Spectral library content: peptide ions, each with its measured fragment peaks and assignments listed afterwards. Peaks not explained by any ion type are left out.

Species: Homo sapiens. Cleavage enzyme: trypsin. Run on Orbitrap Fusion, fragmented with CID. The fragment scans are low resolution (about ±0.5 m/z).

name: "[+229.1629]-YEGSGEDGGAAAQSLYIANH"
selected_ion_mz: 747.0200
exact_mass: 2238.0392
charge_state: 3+
mz: [270.0,341.1,454.2,455.4,473.2,522.3,535.3,567.7,576.8,612.4,617.3,618.3,647.9,711.7,730.3,731.3,755.3,803.0,811.9,817.4,818.5,852.3,884.3,893.3,927.4,941.1,945.4,946.5,950.0,985.5,1006.5,1016.5,1017.4,1087.5,1152.5,1223.5,1294.6,1295.5]
ab: [9,20,51,10,8,6,7,10,42,60,42,12,45,9,19,6,25,79,22,24,8,6,11,100,7,7,18,8,73,27,11,16,6,9,14,12,10,7]
assignment: ["y2","y3","y4","y4 M+1","y8++","b2","y10-H2O++","b10-H2O++","b10++","b11++","y5","y5 M+1","b12++","b13++","y6","y6 M+1","b14++","b15-H2O++","b15++","y7","y7 M+1","b6","b16-H2O++","b16++","y8-H2O","b17-H2O++","y8","y8 M+1","b17++","b18++","b8-H2O","y9","y9 M+1","y10","b10","b11","b12","b12 M+1"]
P(correct): 0.99

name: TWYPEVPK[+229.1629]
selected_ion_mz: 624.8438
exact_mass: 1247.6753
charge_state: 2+
mz: [260.0,288.1,376.3,399.7,451.1,452.2,473.3,474.3,481.3,572.3,677.3,701.5,758.3,776.3,777.4,780.4,798.5,799.4,961.4]
ab: [7,30,9,23,48,5,66,6,73,5,6,5,5,54,8,5,100,11,19]
assignment: ["a2","b2","y1","y5++","b3","b3 M+1","y2","y2 M+1","y6++","y3","b5","y4","b6-H2O","b6","b6 M+1","y5-H2O","y5","y5 M+1","y6"]
P(correct): 0.99

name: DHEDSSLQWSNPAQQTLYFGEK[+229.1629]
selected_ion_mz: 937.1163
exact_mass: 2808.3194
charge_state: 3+
mz: [376.1,505.3,562.3,563.3,709.5,746.9,756.0,813.3,862.5,872.4,873.4,895.3,912.3,949.4,960.5,969.4,985.4,1013.6,1050.9,1086.5,1098.4,1124.6,1152.8,1185.5,1208.6,1214.6,1217.6,1299.3,1595.5]
ab: [29,30,61,19,85,21,56,18,24,81,34,21,36,30,53,51,33,26,50,34,33,100,22,32,21,20,45,40,19]
assignment: ["y1","y2","y3","y3 M+1","y4","y11-H2O++","y11++","y12++","b15++","y5","y5 M+1","b8-NH3","b8","y14++","b17-H2O++","b17++","y6","y15++","b18++","y7","b9","b19++","b20++","b10","b21-H2O++","y8 or y19++","b21++","b11","b14"]
P(correct): 0.99

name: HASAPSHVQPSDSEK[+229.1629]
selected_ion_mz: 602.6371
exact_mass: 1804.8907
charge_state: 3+
mz: [209.1,394.2,458.2,510.3,596.6,720.4,756.0,799.2,891.4,1342.7]
ab: [39,39,95,43,71,42,34,69,100,30]
assignment: ["b2","b8++","b9++","y7++","parent-H2O+++","y11++","y12++","y13++","y6","y10"]
P(correct): 0.99

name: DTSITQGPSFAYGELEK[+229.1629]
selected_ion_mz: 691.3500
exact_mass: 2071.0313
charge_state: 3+
mz: [309.7,376.2,377.3,399.1,484.4,500.2,505.3,506.3,518.2,593.2,618.4,646.2,714.1,778.1,784.6,804.5,828.6,840.1,849.1]
ab: [23,80,27,28,21,22,100,26,21,23,35,43,78,41,99,23,64,24,48]
assignment: ["y3++","y1","y1 M+1","b4-H2O","y6++","b5-H2O","y2","y2 M+1","b5","y8++","y3","b6","y11++","y12++","b15++","y5","y13++","b16-H2O++","b16++"]
P(correct): 0.99